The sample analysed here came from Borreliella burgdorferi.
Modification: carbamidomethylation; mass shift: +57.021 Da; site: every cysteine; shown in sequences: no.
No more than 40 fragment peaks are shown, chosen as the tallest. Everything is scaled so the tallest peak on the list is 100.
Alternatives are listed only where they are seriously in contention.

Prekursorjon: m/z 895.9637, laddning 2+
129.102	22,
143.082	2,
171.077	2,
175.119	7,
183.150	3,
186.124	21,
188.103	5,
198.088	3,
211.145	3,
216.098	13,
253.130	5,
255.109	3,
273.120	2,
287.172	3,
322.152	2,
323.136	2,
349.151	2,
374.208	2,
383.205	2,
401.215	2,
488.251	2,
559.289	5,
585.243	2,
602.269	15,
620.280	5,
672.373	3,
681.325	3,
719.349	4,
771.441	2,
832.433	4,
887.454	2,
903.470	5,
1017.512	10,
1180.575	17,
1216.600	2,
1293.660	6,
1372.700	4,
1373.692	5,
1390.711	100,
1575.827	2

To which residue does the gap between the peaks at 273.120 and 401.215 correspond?
The distance between the peaks is 128.095, which fits the residue mass of lysine (K), 128.095.

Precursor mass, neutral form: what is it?
The m/z less the proton mass (1.00728), all multiplied by 2, is 1789.913 Da.

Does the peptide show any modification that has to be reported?
Yes, record oxidation on W12.

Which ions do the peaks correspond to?
y1+ = 175.119; y4+ = 620.280; y5+ = 719.349; y6+ = 832.433; y7+ = 903.470; y8+ = 1017.512; y9+ = 1180.575; y10+ = 1293.660; y11+ = 1390.711; y13+ = 1575.827; b2+ = 216.098; b3+ = 273.120; b4+ = 401.215; y4-H2O+ = 602.269; y11-H2O+ = 1372.700; b2-H2O+ = 198.088; b3-H2O+ = 255.109; b4-H2O+ = 383.205; a2+ = 188.103; p-NH3++ = 887.454; PI-CO internal = 183.150; GK internal = 186.124; PI internal = 211.145; TGK internal = 287.172; YNA internal = 349.151; PIY internal = 374.208; PIYN internal = 488.251; PIYNA internal = 559.289; PIYNAI internal = 672.373; y11-H2O+ M+1 = 1373.692

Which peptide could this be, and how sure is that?
NTGKPIYNAIVW(ox)QDR [0.99]

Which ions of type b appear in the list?
b2, b3 and b4.